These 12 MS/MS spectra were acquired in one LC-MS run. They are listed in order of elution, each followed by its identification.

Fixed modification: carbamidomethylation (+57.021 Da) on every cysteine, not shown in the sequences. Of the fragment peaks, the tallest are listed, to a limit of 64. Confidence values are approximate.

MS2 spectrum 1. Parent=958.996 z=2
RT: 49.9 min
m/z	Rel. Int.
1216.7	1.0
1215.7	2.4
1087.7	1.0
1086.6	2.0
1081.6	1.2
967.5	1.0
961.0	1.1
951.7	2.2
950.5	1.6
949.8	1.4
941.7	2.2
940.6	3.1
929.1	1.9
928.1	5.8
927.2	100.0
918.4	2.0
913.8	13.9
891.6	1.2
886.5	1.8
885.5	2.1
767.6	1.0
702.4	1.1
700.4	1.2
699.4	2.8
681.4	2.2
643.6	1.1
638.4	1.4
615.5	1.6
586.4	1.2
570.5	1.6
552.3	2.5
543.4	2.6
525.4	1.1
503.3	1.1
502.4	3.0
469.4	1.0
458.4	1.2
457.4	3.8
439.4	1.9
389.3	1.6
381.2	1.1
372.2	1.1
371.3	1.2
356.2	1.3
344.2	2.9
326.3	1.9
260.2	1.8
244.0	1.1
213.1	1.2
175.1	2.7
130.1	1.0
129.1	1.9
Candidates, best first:
- M(+15.99)RVAVEEAEALAASNLAR, probability 90%
Elemental formula: C79H137N25O28S
Matched intensity: 5%
Cleavages seen: 1 of 17
Neutral mass: 1915.977 Da
Peak identities: 175.1 y1, 543.4 y5-NH3, 457.4 b4-NH3, 458.4 b4-NH3 isotope

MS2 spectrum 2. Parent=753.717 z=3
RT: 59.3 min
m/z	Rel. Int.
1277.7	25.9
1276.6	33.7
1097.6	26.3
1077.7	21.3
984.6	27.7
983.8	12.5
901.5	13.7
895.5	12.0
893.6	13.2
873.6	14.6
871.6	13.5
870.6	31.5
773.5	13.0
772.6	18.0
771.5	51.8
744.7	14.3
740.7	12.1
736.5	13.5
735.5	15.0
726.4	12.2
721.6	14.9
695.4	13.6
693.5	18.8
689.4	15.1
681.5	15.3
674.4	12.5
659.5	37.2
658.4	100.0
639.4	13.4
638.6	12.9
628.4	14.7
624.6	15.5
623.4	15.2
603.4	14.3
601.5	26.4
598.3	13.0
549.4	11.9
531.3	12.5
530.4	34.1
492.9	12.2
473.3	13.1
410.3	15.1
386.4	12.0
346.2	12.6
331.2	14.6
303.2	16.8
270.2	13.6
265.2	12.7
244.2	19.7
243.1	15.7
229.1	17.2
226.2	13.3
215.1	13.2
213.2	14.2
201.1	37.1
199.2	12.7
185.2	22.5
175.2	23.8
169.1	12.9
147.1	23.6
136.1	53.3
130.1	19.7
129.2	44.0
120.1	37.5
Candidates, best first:
- EYPVVDHSYDAIVIGAGGAGLR, probability 90%
Elemental formula: C101H155N27O32
Matched intensity: 40%
Cleavages seen: 9 of 21
Protein: Succinate dehydrogenase [ubiquinone] flavoprotein subunit, mitochondrial (A0A913WVK5)
Neutral mass: 2258.129 Da
Peak identities: 175.2 y1, 473.3 y5, 530.4 y6, 601.5 y7, 658.4 y8, 771.5 y9, 386.4 y9 2+, 870.6 y10, 603.4 b10 2+, 1276.6 b11, 695.4 b12 2+, 265.2 a2, 136.1 Imm-Y, 531.3 y6 isotope, 659.5 y8 isotope, 772.6 y9 isotope, 871.6 y10 isotope, 1277.7 b11 isotope

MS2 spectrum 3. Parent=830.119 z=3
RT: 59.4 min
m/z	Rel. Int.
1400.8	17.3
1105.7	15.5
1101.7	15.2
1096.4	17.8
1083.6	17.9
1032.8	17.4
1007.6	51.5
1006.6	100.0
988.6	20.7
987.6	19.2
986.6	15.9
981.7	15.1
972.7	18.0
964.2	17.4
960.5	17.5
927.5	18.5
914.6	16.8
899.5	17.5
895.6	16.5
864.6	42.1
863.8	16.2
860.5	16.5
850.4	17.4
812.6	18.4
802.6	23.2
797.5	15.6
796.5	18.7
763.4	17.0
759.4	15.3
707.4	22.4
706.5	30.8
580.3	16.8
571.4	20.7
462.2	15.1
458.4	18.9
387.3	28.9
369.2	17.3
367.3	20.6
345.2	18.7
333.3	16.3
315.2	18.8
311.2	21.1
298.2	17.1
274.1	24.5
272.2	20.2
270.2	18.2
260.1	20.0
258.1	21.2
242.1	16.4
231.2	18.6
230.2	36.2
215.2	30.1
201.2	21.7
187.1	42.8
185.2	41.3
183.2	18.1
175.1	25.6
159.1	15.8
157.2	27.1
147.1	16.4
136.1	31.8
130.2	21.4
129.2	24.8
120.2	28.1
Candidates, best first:
- AIICIISNPVNSTVPIASEAYKK, probability 90%
Elemental formula: C111H186N28O34S
Matched intensity: 33%
Cleavages seen: 9 of 22
Protein: Malate dehydrogenase (A0A913X2K8)
Neutral mass: 2487.335 Da
Peak identities: 147.1 y1, 796.5 y7, 1006.6 y9, 1105.7 y10, 802.6 y15 2+, 1096.4 y20 2+, 185.2 b2, 298.2 b3, 458.4 b4, 571.4 b5, 129.2 y1-H2O, 988.6 y9-H2O, 981.7 b19-H2O 2+, 157.2 a2, 270.2 a3, 136.1 Imm-Y, 1007.6 y9 isotope

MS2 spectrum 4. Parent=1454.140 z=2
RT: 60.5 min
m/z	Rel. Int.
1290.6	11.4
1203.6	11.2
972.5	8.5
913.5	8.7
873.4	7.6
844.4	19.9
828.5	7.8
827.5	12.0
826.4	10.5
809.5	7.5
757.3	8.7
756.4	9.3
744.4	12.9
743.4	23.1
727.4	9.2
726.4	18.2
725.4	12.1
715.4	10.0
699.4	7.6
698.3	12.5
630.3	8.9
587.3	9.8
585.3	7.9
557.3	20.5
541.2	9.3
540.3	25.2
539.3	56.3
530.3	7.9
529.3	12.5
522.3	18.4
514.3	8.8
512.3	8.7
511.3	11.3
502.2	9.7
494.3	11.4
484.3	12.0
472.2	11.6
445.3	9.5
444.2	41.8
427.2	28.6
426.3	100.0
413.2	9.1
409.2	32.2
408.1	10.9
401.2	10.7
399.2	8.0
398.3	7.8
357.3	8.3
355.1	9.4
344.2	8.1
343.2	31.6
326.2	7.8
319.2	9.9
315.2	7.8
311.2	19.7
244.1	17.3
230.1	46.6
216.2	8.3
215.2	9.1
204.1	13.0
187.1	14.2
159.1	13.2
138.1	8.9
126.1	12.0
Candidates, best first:
- DNLTLWTSGQQEDESKGDIQDVENEG, probability 90%
Elemental formula: C119H183N33O52
Matched intensity: 55%
Cleavages seen: 9 of 25
Protein: 14-3-3 domain-containing protein (A0A913Y920)
Neutral mass: 2906.265 Da
Peak identities: 319.2 y3, 1203.6 y11, 1290.6 y12, 230.1 b2, 343.2 b3, 444.2 b4, 557.3 b5, 743.4 b6, 844.4 b7, 187.1 y2-H2O, 326.2 b3-NH3, 426.3 b4-H2O, 539.3 b5-H2O, 725.4 b6-H2O, 726.4 b6-NH3, 826.4 b7-H2O, 827.5 b7-NH3, 913.5 b8-H2O, 315.2 a3, 529.3 a5, 715.4 a6, 159.1 Imm-W, 445.3 b4 isotope, 727.4 b6-NH3 isotope, 744.4 b6 isotope, 828.5 b7-NH3 isotope

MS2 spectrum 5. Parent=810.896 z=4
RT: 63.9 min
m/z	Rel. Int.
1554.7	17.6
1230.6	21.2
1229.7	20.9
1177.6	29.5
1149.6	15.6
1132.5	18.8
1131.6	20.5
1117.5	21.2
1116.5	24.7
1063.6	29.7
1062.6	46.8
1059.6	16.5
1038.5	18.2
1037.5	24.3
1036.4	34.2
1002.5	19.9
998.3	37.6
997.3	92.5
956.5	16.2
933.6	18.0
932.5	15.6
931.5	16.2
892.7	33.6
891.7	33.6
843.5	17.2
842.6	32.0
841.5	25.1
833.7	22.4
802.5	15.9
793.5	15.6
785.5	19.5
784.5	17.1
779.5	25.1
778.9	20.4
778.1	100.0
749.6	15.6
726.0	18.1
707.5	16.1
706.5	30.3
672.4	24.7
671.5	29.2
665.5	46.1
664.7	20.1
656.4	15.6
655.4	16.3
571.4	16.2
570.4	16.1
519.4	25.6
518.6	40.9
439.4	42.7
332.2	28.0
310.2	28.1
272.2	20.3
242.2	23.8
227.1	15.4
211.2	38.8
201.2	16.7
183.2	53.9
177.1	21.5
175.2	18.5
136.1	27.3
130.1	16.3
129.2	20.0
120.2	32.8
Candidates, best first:
- YATICQQNGLVPIVEPEVLCDGEHTLER, probability 99%
Elemental formula: C139H222N38O47S2
Matched intensity: 41%
Cleavages seen: 16 of 27
Protein: Fructose-bisphosphate aldolase (A0A913WT73)
Neutral mass: 3239.555 Da
Peak identities: 175.2 y1, 518.6 y4, 655.4 y5, 784.5 y6, 841.5 y7, 956.5 y8, 1116.5 y9, 1229.7 y10, 1554.7 y13, 778.1 y13 2+, 842.6 y14 2+, 891.7 y15 2+, 997.3 y17 2+, 931.5 y24 3+, 1036.4 b9, 1149.6 b10, 779.5 b14 2+, 892.7 b16 2+, 1230.6 b11-H2O, 1131.6 b10-H2O or y20 2+, 136.1 Imm-Y, 1037.5 b9 isotope, 1117.5 y9 isotope

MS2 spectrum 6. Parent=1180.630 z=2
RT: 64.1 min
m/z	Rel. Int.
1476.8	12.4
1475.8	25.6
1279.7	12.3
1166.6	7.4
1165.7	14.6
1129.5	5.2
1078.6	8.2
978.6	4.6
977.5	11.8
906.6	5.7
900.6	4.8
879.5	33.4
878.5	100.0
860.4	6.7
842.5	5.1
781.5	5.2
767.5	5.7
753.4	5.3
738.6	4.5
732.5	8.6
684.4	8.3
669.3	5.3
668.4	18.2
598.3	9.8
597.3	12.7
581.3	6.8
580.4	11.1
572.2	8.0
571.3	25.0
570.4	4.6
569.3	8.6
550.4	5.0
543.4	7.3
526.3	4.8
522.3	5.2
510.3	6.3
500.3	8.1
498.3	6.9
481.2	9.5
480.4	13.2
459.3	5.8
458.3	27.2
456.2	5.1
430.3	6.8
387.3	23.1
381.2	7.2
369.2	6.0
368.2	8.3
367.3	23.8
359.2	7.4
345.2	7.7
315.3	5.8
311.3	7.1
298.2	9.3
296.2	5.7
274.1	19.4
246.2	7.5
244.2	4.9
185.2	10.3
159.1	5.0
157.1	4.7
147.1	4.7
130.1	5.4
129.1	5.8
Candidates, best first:
- AIICIISNPVNSTVPIASEAYK, probability 99%
Elemental formula: C105H174N26O33S
Matched intensity: 63%
Cleavages seen: 17 of 21
Protein: Malate dehydrogenase (A0A913X2K8)
Neutral mass: 2359.245 Da
Peak identities: 147.1 y1, 381.2 y3, 510.3 y4, 597.3 y5, 668.4 y6, 781.5 y7, 878.5 y8, 977.5 y9, 1078.6 y10, 1165.7 y11, 1279.7 y12, 1475.8 y14, 738.6 y14 2+, 185.2 b2, 298.2 b3, 458.3 b4, 571.3 b5, 684.4 b6, 129.1 y1-H2O, 580.4 y5-NH3, 860.4 y8-H2O, 753.4 b7-H2O, 157.1 a2, 430.3 a4, 543.4 a5, 459.3 b4 isotope, 572.2 b5 isotope, 669.3 y6 isotope, 879.5 y8 isotope, 978.6 y9 isotope, 1166.6 y11 isotope, 1476.8 y14 isotope

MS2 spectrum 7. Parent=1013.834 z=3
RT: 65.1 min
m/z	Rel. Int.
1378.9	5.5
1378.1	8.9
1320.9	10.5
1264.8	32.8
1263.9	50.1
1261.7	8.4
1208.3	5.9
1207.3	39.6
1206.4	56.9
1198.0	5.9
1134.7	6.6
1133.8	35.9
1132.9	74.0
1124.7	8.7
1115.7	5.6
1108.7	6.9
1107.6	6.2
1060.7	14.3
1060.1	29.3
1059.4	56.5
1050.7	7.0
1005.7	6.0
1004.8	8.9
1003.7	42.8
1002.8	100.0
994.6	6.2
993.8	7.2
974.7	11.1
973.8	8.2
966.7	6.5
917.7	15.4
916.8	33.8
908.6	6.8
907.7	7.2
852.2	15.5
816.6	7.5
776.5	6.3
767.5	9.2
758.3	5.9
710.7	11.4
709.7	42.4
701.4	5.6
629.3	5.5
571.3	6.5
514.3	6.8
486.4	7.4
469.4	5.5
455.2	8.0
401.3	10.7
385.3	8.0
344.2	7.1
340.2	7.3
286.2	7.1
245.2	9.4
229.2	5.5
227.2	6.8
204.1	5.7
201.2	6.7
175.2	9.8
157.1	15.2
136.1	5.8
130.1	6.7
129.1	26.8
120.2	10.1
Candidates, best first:
- GVEDLDFFIGDEAVDRPNYSTKWPIR, probability 99%
Elemental formula: C138H203N35O43
Matched intensity: 59%
Cleavages seen: 18 of 25
Protein: Actin-related protein 3 (A0A913XSP6)
Neutral mass: 3038.480 Da
Peak identities: 175.2 y1, 385.3 y3, 571.3 y4, 1050.7 y8, 1261.7 y10, 709.7 y11 2+, 816.6 y13 2+, 852.2 y14 2+, 916.8 y15 2+, 973.8 y16 2+, 1002.8 y17 2+, 1059.4 y18 2+, 1132.9 y19 2+, 1206.4 y20 2+, 1263.9 y21 2+, 1378.1 y23 2+, 157.1 b2, 286.2 b3, 401.3 b4, 514.3 b5, 629.3 b6, 776.5 b7, 907.7 y15-H2O 2+, 129.1 a2, 486.4 a5, 120.2 Imm-F, 136.1 Imm-Y

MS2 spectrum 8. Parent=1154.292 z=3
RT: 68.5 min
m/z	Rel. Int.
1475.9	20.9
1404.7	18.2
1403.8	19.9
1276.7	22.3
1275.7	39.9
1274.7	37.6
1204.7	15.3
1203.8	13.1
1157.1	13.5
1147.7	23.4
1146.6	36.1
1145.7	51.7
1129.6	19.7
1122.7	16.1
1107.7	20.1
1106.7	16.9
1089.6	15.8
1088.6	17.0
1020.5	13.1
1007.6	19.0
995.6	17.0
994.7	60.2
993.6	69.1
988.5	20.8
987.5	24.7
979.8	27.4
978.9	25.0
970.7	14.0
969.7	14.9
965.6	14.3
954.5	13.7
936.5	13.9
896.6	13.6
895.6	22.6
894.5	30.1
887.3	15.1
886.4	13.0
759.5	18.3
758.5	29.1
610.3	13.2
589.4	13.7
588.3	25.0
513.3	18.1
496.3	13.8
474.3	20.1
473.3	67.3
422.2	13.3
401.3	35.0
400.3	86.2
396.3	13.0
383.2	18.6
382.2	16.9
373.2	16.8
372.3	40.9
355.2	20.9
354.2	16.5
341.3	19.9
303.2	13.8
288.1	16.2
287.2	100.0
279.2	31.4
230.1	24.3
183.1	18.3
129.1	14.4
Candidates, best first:
- DNGIIPGIKVDKGVVPLAGTLEEGTTQGLDGLAGR, probability 99%
Elemental formula: C150H254N42O51
Matched intensity: 52%
Cleavages seen: 18 of 34
Protein: Fructose-bisphosphate aldolase (A0A913WT73)
Neutral mass: 3459.854 Da
Peak identities: 303.2 y3, 473.3 y5, 588.3 y6, 758.5 y8, 886.4 y9, 987.5 y10, 1088.6 y11, 1145.7 y12, 1274.7 y13, 1403.8 y14, 978.9 y20 2+, 230.1 b2, 287.2 b3, 400.3 b4, 513.3 b5, 610.3 b6, 1007.6 b10, 1122.7 b11, 969.7 y20-H2O 2+, 382.2 b4-H2O, 383.2 b4-NH3, 496.3 b5-NH3, 372.3 a4, 894.5 b18 2+ or y27 3+, 474.3 y5 isotope, 759.5 y8 isotope, 1146.6 y12 isotope, 1404.7 y14 isotope

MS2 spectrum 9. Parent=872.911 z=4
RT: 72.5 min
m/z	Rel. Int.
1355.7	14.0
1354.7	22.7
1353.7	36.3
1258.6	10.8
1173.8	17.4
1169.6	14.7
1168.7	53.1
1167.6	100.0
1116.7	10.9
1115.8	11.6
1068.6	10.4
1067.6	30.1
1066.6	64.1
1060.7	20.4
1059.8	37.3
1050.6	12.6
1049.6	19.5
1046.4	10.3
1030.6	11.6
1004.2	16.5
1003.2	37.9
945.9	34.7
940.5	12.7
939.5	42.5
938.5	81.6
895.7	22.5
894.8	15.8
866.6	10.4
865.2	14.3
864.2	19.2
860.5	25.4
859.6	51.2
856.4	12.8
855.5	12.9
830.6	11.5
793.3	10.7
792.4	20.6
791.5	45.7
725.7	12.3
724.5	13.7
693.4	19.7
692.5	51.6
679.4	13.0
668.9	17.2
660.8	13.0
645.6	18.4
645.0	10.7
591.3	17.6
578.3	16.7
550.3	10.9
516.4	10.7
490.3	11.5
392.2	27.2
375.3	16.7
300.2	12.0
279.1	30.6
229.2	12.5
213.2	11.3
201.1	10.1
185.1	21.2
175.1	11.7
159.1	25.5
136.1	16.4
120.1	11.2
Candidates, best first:
- VILDGDECQIDILDTAGQEDYAAIRDNYFR, probability 90%
Elemental formula: C150H230N40O54S
Matched intensity: 26%
Cleavages seen: 11 of 29
Protein: small monomeric GTPase (A0A913Y094)
Neutral mass: 3487.615 Da
Peak identities: 175.1 y1, 300.2 y4 2+, 645.0 y10 2+, 859.6 y14 2+, 894.8 y15 2+, 945.9 y16 2+, 1003.2 y17 2+, 1059.8 y18 2+, 213.2 b2, 1030.6 b9, 1258.6 b11, 1353.7 b12-H2O, 185.1 a2, 1173.8 y20 2+ or b21-H2O 2+, 120.1 Imm-F, 136.1 Imm-Y, 1354.7 b12-H2O isotope

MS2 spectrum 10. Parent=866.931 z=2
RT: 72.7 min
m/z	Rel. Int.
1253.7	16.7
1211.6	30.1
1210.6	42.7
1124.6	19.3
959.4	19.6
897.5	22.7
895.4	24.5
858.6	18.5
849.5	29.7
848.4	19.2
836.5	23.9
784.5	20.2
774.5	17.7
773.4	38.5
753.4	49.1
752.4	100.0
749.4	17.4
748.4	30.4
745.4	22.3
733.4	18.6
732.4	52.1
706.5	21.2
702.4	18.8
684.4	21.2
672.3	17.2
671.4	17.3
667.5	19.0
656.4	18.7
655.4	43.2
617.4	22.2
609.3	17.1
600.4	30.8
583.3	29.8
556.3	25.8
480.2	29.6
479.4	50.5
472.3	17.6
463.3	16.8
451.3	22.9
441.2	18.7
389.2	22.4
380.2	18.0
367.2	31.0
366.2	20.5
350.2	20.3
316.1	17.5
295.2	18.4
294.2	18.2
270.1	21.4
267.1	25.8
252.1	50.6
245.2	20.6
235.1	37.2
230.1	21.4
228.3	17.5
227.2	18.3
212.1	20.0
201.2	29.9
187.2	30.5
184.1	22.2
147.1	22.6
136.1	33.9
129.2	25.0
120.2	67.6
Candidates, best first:
- NHDLENLLLDDFFK, probability 99%
Elemental formula: C79H117N19O25
Matched intensity: 29%
Cleavages seen: 11 of 13
Protein: 6-phosphogluconate dehydrogenase, decarboxylating (A0A913XDB8)
Neutral mass: 1731.847 Da
Peak identities: 147.1 y1, 294.2 y2, 441.2 y3, 556.3 y4, 671.4 y5, 784.5 y6, 897.5 y7, 1124.6 y9, 1253.7 y10, 252.1 b2, 367.2 b3, 480.2 b4, 609.3 b5, 836.5 b7, 129.2 y1-H2O, 235.1 b2-NH3, 350.2 b3-NH3, 463.3 b4-NH3, 120.2 Imm-F

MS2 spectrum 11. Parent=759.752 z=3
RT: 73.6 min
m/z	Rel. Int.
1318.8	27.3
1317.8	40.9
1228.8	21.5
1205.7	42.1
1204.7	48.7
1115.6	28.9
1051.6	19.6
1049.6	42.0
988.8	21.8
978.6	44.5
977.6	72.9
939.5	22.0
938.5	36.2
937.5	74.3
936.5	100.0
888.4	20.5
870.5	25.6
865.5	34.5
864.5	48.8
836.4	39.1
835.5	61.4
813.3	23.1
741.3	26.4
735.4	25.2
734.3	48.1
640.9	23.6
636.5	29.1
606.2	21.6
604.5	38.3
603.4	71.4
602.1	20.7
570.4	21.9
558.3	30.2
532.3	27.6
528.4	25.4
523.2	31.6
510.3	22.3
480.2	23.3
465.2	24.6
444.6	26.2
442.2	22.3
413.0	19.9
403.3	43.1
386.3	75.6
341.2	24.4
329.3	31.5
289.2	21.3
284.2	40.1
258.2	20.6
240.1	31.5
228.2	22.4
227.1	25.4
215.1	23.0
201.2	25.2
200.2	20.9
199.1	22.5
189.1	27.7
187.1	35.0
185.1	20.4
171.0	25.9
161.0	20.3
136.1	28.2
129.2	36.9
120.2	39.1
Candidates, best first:
- STISNDGATIINLLDIIHPAAK, probability 99%
Elemental formula: C100H169N27O33
Matched intensity: 36%
Cleavages seen: 11 of 21
Protein: CCT-eta (A0A913X7P6)
Neutral mass: 2276.234 Da
Peak identities: 289.2 y3, 386.3 y4, 523.2 y5, 636.5 y6, 864.5 y8, 977.6 y9, 1204.7 y11, 1317.8 y12, 888.4 y17 2+, 988.8 y19 2+, 189.1 b2, 129.2 y1-H2O, 201.2 y2-NH3, 171.0 b2-H2O, 284.2 b3-H2O, 528.4 b11-H2O 2+, 161.0 a2, 865.5 y8 isotope, 978.6 y9 isotope, 1205.7 y11 isotope, 1318.8 y12 isotope

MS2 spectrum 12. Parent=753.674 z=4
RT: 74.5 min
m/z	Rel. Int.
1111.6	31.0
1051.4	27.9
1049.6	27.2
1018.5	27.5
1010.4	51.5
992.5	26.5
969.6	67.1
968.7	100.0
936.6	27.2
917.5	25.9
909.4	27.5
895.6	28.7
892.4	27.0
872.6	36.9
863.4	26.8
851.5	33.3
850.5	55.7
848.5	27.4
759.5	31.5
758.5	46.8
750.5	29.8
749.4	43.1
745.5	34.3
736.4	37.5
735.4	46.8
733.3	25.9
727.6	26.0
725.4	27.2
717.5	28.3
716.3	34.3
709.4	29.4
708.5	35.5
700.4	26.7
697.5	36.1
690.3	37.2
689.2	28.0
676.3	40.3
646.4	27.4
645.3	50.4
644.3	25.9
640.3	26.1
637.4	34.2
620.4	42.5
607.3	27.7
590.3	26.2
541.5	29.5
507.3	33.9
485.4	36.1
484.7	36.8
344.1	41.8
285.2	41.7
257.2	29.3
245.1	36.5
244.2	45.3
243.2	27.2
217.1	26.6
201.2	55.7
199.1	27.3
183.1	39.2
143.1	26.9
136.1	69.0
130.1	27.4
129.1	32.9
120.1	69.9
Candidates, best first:
- GLNVDEVSVPVIGGHSGVTILPLLSQVSPK, probability 90%
Elemental formula: C135H227N35O42
Matched intensity: 30%
Cleavages seen: 10 of 29
Protein: Malate dehydrogenase (A0A913X2K8)
Neutral mass: 3010.667 Da
Peak identities: 244.2 y2, 645.3 y6, 758.5 y7, 968.7 y9, 541.5 y10 2+, 895.6 y18 2+, 285.2 b3, 1010.4 b10, 640.3 b13 2+, 909.4 b19 2+, 129.1 y1-H2O, 992.5 b10-H2O, 143.1 a2, 257.2 a3, 749.4 p-H2O 4+, 646.4 y6 isotope, 969.6 y9 isotope

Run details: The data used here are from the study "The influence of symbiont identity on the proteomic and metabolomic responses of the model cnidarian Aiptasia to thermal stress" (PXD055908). Species of origin: Exaiptasia diaphana. Host fraction separated from symbionts by centrifugation, freeze-dried; proteins from metabolite-extraction pellet by filter-aided prep (SDC, reduction, alkylation, trypsin), C18 desalting; nanoLC C18 gradient, Orbitrap Fusion Lumos DDA top-20 HCD, ion-trap MS2. The sample: material: host tissue fraction (symbionts removed). Protease: trypsin. The spectra come from Orbitrap Fusion Lumos, and fragmentation was by HCD. Fragment masses are of low resolution, good to about 0.5 m/z.